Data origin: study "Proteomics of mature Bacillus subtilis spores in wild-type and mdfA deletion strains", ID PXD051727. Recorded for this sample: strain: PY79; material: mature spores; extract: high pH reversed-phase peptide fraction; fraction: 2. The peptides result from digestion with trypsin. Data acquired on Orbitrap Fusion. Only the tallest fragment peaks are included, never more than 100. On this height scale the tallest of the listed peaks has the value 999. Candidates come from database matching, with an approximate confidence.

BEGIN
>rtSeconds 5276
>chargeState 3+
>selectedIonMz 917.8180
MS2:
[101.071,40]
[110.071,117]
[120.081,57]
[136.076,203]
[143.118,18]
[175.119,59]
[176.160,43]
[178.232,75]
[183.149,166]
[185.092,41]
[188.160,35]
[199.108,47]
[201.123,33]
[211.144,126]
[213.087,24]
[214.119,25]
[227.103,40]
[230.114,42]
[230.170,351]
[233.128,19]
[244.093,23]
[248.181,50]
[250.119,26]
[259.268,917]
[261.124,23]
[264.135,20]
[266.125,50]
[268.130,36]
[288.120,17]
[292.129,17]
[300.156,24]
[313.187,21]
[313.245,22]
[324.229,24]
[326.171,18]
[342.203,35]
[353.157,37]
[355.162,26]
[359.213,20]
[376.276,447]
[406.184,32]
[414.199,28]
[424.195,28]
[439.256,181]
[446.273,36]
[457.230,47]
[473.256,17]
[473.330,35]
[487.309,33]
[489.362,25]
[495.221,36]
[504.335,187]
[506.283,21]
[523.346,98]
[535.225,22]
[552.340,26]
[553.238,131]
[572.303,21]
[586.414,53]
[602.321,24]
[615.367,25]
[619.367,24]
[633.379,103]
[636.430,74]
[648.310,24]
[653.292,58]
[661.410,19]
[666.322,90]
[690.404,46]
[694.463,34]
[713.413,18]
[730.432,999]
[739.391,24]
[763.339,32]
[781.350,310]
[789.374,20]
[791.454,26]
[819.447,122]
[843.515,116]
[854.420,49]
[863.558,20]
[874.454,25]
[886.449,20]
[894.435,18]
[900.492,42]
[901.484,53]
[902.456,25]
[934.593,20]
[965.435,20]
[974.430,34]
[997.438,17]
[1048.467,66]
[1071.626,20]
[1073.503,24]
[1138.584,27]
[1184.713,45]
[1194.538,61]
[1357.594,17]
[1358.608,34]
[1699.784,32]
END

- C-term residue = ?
  The residue is lysine (K).

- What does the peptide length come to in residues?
  23 amino acid residues.

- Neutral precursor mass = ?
  2750.432 Da = 3 × (m/z − 1.00728).

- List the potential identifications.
  GAHSAEIDPSTQYPIIDLLPEQK[+229.1629] 0.99

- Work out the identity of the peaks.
  101.071 a2 | 110.071 imm. H | 136.076 imm. Y | 183.149 int(PI-CO) | 185.092 int(PS) | 199.108 int(PE-CO) | 211.144 int(PI) | 213.087 int(DP) | 227.103 int(PE) | 230.114 int(TQ) | 230.170 tag ion | 233.128 int(YP-CO) | 261.124 int(YP) | 264.135 int(QY-CO) | 266.125 b3 | 288.120 int(SAE) | 292.129 int(QY) | 324.229 int(PII) | 326.171 int(IDP) | 342.203 int(IID) | 353.157 b4 | 355.162 int(PEQ) | 376.276 y1 | 406.184 b5-H2O | 414.199 int(PSTQ) | 424.195 b5 | 439.256 int(PIID) | 487.309 y2-NH3 | 504.335 y2 | 535.225 b6-H2O | 552.340 int(PIIDL) | 553.238 b6 | 615.367 y3-H2O | 633.379 y3 | 648.310 b7-H2O | 666.322 b7 | 730.432 y4 | 763.339 b8-H2O | 781.350 b8 | 843.515 y5 | 965.435 b10 | 1048.467 b11-H2O | 1071.626 y7 | 1184.713 y8 | 1194.538 b12 | 1357.594 b13

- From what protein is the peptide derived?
  CTP synthase (pyrG, P13242), residues 400 to 422.

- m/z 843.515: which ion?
  The peak at m/z 843.515 is assigned to y5, which represents the last 5 residues (LPEQK), charge 1+.

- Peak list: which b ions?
  b3, b4, b5, b6, b7, b8, b10, b12 and b13.